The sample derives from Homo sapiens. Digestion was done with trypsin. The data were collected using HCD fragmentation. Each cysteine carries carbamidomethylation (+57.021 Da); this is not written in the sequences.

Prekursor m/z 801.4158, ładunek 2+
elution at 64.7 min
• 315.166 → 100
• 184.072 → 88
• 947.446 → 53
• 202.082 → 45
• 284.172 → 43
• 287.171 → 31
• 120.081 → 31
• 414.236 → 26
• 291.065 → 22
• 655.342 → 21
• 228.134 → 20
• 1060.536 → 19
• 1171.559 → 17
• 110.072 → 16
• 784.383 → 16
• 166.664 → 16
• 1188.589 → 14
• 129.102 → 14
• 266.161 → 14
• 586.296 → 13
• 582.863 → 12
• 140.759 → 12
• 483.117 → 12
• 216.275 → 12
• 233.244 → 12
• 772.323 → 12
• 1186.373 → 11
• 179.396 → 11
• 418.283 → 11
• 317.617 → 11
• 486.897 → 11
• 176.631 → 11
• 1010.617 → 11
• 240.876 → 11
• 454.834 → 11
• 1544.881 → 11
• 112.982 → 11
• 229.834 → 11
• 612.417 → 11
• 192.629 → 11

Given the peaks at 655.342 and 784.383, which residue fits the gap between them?
Spacing 129.041 -> glutamate (E), residue mass 129.043.

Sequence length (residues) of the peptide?
Peptide length = 13 residues.

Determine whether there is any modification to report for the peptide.
Yes, the peptide bears carbamylation on the N-terminus.

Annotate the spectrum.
[(284.172, "y2"), (655.342, "y5"), (784.383, "y6"), (947.446, "y7"), (1060.536, "y8"), (1188.589, "y9"), (202.082, "b2"), (315.166, "b3"), (414.236, "b4"), (129.102, "y1-H2O"), (266.161, "y2-H2O"), (1171.559, "y9-NH3"), (184.072, "b2-H2O"), (287.171, "a3"), (228.134, "int(VQ)"), (110.072, "imm(H)")]

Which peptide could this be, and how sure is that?
1. [+43.0058]-SALVQIYELEEHK (prob. 0.99)

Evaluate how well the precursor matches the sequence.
+4.6 ppm, based on a calculated m/z of 801.4121.

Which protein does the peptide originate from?
5'-AMP-activated protein kinase subunit gamma-1 (PRKAG1, P54619), residues 101 to 113.

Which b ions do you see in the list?
b2, b3 and b4.

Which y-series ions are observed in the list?
y2, y5, y6, y7, y8 and y9.